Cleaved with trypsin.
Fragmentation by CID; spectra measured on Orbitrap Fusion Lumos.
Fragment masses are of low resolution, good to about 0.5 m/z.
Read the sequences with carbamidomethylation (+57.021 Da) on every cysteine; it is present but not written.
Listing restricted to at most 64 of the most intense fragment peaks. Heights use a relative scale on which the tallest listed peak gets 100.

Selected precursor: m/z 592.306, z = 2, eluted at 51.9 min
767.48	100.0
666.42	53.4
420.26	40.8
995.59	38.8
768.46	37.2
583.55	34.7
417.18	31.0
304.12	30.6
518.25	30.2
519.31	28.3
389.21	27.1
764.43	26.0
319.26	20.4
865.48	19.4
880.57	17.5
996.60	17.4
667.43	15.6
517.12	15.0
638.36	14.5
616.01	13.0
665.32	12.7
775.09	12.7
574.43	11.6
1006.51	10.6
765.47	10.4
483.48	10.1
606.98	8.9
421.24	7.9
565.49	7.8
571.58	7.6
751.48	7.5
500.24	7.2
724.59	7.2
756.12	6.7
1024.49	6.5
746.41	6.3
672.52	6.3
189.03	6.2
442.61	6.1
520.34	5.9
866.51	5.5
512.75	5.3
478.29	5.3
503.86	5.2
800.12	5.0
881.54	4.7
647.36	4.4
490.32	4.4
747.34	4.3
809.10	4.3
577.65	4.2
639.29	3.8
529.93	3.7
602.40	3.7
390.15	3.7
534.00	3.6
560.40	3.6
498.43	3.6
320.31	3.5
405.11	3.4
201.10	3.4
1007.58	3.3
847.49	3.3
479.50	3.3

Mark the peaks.
319.26	y3
420.26	y4
519.31	y5
666.42	y6
767.48	y7
880.57	y8
995.59	y9
498.43	y9++
189.03	b2
304.12	b3
417.18	b4
518.25	b5
665.32	b6
764.43	b7
865.48	b8
201.10	y2-NH3
500.24	b5-H2O
647.36	b6-H2O
746.41	b7-H2O
847.49	b8-H2O
389.21	a4
490.32	a5
583.55	p-H2O++
421.24	y4 iso1
520.34	y5 iso1
667.43	y6 iso1
765.47	b7 iso1
768.46	y7 iso1
866.51	b8 iso1
881.54	y8 iso1
996.60	y9 iso1

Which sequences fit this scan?
GMDITFVTTAK
Assignment confidence: 99%